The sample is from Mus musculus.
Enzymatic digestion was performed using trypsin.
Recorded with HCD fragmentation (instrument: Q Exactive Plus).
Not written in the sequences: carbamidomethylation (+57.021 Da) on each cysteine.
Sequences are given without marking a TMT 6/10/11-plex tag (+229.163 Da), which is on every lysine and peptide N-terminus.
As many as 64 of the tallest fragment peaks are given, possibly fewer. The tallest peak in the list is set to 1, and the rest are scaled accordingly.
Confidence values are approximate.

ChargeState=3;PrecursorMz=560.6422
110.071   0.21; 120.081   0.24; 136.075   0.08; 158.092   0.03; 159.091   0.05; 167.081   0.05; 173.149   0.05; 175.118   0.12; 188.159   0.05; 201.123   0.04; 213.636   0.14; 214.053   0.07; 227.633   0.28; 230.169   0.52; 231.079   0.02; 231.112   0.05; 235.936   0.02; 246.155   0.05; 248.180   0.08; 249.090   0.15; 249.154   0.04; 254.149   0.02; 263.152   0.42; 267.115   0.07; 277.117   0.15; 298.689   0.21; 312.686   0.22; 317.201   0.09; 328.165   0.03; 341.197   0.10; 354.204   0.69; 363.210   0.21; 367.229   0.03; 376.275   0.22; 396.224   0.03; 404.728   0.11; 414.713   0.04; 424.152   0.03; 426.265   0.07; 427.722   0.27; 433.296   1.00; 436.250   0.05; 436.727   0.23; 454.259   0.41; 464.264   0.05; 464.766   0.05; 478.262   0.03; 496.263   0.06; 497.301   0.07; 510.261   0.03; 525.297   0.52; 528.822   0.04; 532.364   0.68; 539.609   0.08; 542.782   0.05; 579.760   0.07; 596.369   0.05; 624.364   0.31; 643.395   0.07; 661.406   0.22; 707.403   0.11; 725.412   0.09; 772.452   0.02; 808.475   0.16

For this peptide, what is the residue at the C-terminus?
K, that is, lysine.

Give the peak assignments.
immonium H 110.071 | immonium F 120.081 | internal-VT 201.123 | b_2++ 227.633 | whole tag 230.169 | internal-TM(ox)-H2O 231.079 | internal-TM(ox) 249.090 | b_3-H2O++ 254.149 | b_3++ 263.152 | internal-FE 277.117 | b_4++ 312.686 | b_1 317.201 | b_5-H2O++ 354.204 | b_5++ 363.210 | y_1 376.275 | y_5-NH3++ 396.224 | internal-M(ox)FE 424.152 | a_2 426.265 | b_6-H2O++ 427.722 | y_2 433.296 | b_2-H2O 436.250 | b_6++ 436.727 | b_2 454.259 | y_6++ 478.262 | a_3 497.301 | b_7++ 510.261 | b_3 525.297 | y_3 532.364 | a_4 596.369 | b_4 624.364 | y_4-H2O 643.395 | y_4 661.406 | b_5-H2O 707.403 | b_5 725.412 | y_5 808.475

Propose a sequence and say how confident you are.
SHAVTM(ox)FEVGK
Estimated probability: 99%

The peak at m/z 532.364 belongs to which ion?
m/z 532.364, ion y_3, the last 3 residues (VGK), charge 1+.

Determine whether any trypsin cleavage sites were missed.
No.

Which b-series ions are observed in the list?
b1, b2, b3, b4, b5, b6 and b7.